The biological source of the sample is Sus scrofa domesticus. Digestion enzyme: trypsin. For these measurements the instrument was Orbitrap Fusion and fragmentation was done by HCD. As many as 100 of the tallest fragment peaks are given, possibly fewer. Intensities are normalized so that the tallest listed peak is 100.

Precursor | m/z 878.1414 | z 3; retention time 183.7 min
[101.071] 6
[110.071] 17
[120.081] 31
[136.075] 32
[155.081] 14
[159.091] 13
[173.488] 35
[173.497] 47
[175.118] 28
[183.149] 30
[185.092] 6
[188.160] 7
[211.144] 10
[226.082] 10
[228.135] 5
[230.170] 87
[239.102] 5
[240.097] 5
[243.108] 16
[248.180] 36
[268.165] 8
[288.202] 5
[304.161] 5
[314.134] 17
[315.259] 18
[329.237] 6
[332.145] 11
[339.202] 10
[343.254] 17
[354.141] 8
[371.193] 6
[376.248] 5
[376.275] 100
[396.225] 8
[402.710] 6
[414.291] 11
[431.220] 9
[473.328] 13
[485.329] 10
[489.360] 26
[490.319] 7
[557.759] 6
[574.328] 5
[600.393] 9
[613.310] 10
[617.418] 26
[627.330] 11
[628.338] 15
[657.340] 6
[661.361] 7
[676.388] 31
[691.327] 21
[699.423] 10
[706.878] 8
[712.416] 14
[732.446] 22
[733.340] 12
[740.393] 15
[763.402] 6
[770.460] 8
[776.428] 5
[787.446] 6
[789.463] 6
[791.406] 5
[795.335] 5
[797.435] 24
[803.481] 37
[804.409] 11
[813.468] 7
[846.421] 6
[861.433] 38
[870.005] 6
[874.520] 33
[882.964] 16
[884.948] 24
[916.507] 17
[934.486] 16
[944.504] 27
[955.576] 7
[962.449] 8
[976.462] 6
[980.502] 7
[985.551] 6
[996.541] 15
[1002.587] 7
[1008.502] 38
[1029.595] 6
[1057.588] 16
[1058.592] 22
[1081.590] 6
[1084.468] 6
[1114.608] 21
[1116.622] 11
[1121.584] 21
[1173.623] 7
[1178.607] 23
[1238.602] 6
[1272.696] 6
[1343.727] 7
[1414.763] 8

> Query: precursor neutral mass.
The neutral mass is 2631.402 Da, from (m/z − 1.00728) × 3.

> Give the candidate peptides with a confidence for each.
- (+229.16)-M(+15.99)AENLGFLGPLQNQAADQIK(+229.16) [0.99]

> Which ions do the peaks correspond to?
376.28 -> y1, 489.36 -> y2, 617.42 -> y3, 732.45 -> y4, 803.48 -> y5, 874.52 -> y6, 1002.59 -> y7, 1116.62 -> y8, 691.33 -> b4, 804.41 -> b5, 861.43 -> b6, 1008.50 -> b7, 1121.58 -> b8, 1178.61 -> b9, 600.39 -> y3-NH3, 985.55 -> y7-NH3, 627.33 -> b4-CH4SO, 797.44 -> b6-CH4SO, 944.50 -> b7-CH4SO, 1057.59 -> b8-CH4SO, 1114.61 -> b9-CH4SO, 980.50 -> a7, 268.17 -> int LGP, 339.20 -> int PLQ, 396.23 -> int GPLQ, 101.07 -> Q immonium, 120.08 -> F immonium, 230.17 -> whole tag

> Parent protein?
Succinate--CoA ligase [GDP-forming] subunit beta, mitochondrial (SUCLG2, P53590), residues 208 to 227; it is shared, with other genes numbering 1.

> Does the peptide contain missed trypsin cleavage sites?
The peptide contains none.

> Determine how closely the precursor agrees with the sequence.
Error in ppm: -2.8 (calculated m/z 878.1438).

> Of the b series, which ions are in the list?
b4, b5, b6, b7, b8 and b9.